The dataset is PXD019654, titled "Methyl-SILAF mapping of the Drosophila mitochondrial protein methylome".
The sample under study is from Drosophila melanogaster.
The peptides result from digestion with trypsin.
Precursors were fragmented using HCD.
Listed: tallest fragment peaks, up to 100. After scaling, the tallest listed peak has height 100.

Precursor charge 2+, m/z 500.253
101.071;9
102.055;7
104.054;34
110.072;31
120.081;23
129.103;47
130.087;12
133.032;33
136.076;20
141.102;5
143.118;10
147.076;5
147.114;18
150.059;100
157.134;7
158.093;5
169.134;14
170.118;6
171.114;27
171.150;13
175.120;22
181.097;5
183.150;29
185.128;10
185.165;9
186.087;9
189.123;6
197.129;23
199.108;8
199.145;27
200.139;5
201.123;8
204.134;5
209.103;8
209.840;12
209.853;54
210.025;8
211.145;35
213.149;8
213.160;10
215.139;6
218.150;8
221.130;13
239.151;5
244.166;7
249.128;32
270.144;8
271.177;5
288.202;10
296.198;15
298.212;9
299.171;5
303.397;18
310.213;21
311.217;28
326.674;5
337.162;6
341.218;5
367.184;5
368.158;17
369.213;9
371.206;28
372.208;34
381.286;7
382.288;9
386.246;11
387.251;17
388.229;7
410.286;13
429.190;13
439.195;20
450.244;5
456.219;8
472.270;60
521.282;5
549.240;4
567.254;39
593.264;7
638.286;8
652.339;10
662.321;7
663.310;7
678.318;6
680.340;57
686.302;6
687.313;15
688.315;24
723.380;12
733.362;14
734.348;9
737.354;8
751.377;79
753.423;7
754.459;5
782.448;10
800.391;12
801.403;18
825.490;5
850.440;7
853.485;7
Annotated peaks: 101.071 imm(Q), 102.055 imm(E), 104.054 imm(M), 110.072 imm(H), 150.059 y(1), 249.128 y(2), 337.162 internal-HAQ, 367.184 b(7)-H2O^2, 368.158 b(3), 439.195 b(4), 549.240 b(5)-H2O, 567.254 b(5), 663.310 b(6)-NH3, 680.340 b(6), 723.380 a(7), 733.362 b(7)-H2O, 734.348 b(7)-NH3, 751.377 b(7), 850.440 b(8)
First choice: TEHAQLAVM (0.99)
Modified residues: none
Formula: C42H70N12O14S
Monoisotopic mass: 998.4855 Da
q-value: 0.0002
From protein: Probable malonyl-CoA-acyl carrier protein transacylase, mitochondrial (beg, Q8T3L6)
Protein positions: 122-130
Protein's organism: Drosophila melanogaster
Specificity: one end was not made by the enzyme